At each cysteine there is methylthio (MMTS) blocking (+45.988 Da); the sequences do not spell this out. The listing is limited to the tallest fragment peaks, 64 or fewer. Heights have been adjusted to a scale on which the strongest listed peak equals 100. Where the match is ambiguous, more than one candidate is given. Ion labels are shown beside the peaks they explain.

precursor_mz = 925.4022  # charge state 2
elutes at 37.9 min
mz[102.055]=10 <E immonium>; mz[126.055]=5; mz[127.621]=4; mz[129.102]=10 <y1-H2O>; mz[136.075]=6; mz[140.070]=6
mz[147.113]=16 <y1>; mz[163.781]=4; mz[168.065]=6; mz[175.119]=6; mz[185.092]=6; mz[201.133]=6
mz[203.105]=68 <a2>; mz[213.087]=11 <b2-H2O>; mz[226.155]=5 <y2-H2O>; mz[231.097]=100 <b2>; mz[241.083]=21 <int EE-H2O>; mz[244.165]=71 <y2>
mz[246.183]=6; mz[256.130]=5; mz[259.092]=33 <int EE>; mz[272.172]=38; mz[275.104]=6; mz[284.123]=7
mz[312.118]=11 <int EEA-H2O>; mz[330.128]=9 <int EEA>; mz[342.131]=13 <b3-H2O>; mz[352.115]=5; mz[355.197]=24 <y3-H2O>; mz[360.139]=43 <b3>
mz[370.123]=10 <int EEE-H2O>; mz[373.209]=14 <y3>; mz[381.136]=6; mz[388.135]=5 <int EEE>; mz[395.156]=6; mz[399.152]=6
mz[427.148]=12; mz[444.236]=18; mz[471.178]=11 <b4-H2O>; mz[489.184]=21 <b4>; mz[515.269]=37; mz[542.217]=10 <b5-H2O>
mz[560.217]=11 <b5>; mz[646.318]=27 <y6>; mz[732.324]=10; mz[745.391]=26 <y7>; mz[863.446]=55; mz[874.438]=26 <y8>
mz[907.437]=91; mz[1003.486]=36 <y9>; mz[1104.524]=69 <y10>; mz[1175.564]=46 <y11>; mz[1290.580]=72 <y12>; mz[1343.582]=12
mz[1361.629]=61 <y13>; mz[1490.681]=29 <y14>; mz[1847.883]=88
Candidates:
* TEEEADATEEVMAAEPK (prob. 0.99)
Molecular formula: C75H120N18O34S | Calculated mass: 1848.7935 Da | Matched intensity: 67% | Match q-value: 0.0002 | Protein: Neuroblast differentiation-associated protein AHNAK (EOD39_0926, A0A444UJE3) | Position in protein: 230-246 | Neutral mass: 1848.790 Da

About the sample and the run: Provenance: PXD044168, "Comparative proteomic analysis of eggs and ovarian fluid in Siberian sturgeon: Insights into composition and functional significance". Organism of origin: Acipenser baerii. Enzyme: trypsin. The instrument in this experiment was Orbitrap Exploris 480.